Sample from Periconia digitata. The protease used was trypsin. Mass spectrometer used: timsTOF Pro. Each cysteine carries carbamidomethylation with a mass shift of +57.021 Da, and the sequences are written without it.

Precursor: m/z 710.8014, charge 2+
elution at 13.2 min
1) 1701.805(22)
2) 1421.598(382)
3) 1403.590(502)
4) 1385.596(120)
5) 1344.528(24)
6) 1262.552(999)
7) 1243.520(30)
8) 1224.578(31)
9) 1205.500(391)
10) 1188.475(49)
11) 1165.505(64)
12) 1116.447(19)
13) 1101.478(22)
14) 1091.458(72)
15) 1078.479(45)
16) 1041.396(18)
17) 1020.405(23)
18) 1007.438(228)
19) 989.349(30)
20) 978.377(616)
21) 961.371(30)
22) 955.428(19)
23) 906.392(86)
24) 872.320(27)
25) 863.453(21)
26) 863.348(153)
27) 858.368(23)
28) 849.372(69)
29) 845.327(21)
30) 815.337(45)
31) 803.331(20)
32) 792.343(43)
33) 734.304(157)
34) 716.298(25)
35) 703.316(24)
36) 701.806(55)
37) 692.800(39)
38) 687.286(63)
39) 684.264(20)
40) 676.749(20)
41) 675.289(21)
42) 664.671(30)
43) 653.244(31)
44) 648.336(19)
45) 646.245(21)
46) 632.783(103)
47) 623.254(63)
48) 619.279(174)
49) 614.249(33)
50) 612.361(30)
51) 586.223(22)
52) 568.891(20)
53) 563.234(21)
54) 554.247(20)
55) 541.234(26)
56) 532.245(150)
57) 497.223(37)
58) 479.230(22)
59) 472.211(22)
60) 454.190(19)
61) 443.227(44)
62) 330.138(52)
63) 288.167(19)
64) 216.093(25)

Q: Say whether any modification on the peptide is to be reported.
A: No modification to report.

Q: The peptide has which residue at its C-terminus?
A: K = lysine.

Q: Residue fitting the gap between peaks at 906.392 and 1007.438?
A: The spacing of 101.046 matches threonine (T), whose residue mass is 101.048.

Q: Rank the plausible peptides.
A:
1. GTPSATGGTQDWDK (prob. 90%)

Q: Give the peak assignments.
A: 792.343 is y6, 849.372 is y7 +G, 906.392 is y8 +G, 1007.438 is y9 +T, 1078.479 is y10 +A, 1165.505 is y11 +S, 1262.552 is y12 +P, 554.247 is b7-H2O, 701.806 is precursor-H2O^2

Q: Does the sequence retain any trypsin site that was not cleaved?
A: Missed cleavages: none.

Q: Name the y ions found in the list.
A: y6, y7, y8, y9, y10, y11 and y12.

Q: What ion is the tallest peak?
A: Peak at m/z 1262.552, assigned y12: the last 12 residues (PSATGGTQDWDK), charge 1+.